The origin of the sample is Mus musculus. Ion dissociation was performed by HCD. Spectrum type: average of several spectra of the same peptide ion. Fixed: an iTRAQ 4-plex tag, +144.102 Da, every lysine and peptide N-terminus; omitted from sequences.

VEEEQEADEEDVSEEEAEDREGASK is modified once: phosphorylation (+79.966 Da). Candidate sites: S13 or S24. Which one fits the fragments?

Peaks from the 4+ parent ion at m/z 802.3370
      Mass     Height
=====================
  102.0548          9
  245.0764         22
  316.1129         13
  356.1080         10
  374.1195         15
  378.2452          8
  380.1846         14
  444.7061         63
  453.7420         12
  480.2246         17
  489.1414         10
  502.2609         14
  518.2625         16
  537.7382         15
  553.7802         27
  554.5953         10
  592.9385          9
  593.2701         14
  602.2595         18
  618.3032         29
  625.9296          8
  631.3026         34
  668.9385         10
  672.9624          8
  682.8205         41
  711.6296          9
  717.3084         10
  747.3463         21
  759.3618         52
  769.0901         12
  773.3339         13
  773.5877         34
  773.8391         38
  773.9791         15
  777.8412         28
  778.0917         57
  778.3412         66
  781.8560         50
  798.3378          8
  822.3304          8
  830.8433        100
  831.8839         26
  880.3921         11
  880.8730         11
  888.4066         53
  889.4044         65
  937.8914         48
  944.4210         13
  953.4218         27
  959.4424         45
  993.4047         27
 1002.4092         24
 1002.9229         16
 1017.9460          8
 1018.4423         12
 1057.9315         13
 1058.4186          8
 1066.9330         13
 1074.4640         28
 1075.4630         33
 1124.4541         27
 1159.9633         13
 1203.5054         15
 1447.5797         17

The modified site is S13, giving VEEEQEADEEDVS(ph)EEEAEDREGASK. S13 fits y9++ at 553.7802, y10++ at 618.3032 and y11++ at 682.8205; the alternative, S24, fails to.

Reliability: confident
Assignments: immonium E 102.05 | internal DE 245.08 | internal EAD 316.11 | internal DEE-H2O 356.11 | internal DEE 374.12 | y2 378.25 | y7++ 453.74 | internal DEED 489.14 | b3 502.26 | y8++ 518.26 | y9++ 553.78 | y10++ 618.30 | b4 631.30 | y11++ 682.82 | y17+++ 711.63 | y12++ 747.35 | b5 759.36 | p-H3PO4++++ 777.84 | p-H3PO4++++ isotope 778.09 | p-H3PO4++++ 2nd isotope 778.34 | y13-H3PO4++ 781.86 | y13-NH3++ 822.33 | y13++ 830.84 | b6 888.41 | y15++ 937.89 | y16-H3PO4++ 953.42 | b7 959.44 | y16-H2O++ 993.40 | y16++ 1002.41 | y16++ isotope 1002.92 | y17-H3PO4++ 1017.95 | y17-H3PO4++ isotope 1018.44 | y17-H2O++ 1057.93 | y17-NH3++ 1058.42 | y17++ 1066.93 | b8 1074.46 | y18-H3PO4++ 1075.46 | y18++ 1124.45 | y19++ 1159.96 | b9 1203.51 | b11 1447.58